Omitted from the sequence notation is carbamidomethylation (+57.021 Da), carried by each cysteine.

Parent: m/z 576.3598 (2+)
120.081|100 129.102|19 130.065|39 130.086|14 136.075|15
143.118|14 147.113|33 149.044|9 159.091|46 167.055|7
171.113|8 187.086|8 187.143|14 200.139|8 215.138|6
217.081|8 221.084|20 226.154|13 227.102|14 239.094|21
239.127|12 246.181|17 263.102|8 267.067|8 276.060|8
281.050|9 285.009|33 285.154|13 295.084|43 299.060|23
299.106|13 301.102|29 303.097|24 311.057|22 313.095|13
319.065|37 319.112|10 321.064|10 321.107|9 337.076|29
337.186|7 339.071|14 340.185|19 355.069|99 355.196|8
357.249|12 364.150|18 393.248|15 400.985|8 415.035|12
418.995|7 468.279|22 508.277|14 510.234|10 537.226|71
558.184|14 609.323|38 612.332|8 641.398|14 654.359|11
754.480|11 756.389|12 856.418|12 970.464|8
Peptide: AVNLLGNLPLK [0.85]
PTMs: none
Calculated monoisotopic mass: 1150.7074 Da
Error: -2.0 ppm
Intensity explained: 11%
Bonds covered: 6 of 10
Protein match: Chaperone Ric-8A (RIC8A, Q9NPQ8)
Position in protein: 275-285
Termini: one end was not made by the enzyme
Order not shown by the fragments: A1-V2, G6-L8, P9-L10
Annotation:
y1-H2O: 129.102
y1-NH3: 130.086
a2: 143.118
y1: 147.113
b2: 171.113
b3: 285.154
y3: 357.249
y6: 641.398
y7: 754.480

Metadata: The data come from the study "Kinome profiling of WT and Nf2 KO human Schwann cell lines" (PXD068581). Origin (species): Homo sapiens. Sample conditions: strain: hTERT ipn02.3 2lambda Schwann cell line; material: cultured Schwann cells; genotype: NF2 knockout; clone: NF2 knockout clone 3; medium: DMEM with 10% fetal bovine serum; extract: multiplexed kinase inhibitor bead (MIB) enrichment. The protease here was trypsin. Fragmentation: HCD; instrument: Q Exactive HF.